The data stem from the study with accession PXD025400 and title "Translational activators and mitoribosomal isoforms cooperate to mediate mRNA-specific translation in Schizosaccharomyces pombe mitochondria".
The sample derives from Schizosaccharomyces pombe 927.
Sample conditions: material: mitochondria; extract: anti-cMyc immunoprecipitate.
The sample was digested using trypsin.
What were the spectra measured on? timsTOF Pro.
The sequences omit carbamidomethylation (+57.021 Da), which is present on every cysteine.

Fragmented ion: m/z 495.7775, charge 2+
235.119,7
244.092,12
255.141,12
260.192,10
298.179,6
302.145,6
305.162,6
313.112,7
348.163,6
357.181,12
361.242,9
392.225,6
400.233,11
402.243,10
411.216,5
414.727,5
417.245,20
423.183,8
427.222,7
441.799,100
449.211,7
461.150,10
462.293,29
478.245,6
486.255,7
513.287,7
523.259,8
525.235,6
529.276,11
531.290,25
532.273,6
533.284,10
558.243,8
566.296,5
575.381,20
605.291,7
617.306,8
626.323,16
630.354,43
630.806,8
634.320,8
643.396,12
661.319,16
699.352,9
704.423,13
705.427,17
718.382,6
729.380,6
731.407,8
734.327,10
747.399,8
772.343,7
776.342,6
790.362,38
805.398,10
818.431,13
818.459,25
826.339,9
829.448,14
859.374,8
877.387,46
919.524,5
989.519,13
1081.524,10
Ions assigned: 260.192 y2, 361.242 y3, 462.293 y4, 575.381 y5, 704.423 y6, 818.459 y7, 919.524 y8
Best hit: ATNEITTLK
Confidence: 0.90
PTMs: none
Formula: C42H75N11O16
Explained intensity: 13%
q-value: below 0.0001
Protein: Dynamin-related protein dnm1 (dnm1, Q09748)
Species: Schizosaccharomyces pombe
Neutral mass: 989.540 Da
Residues whose order the peaks leave open: L8-K9
Further peaks fit a co-eluting peptide: LSEEDIER [z=2] - 417.245 y3, 532.273 y4, 661.319 y5, 790.362 y6, 877.387 y7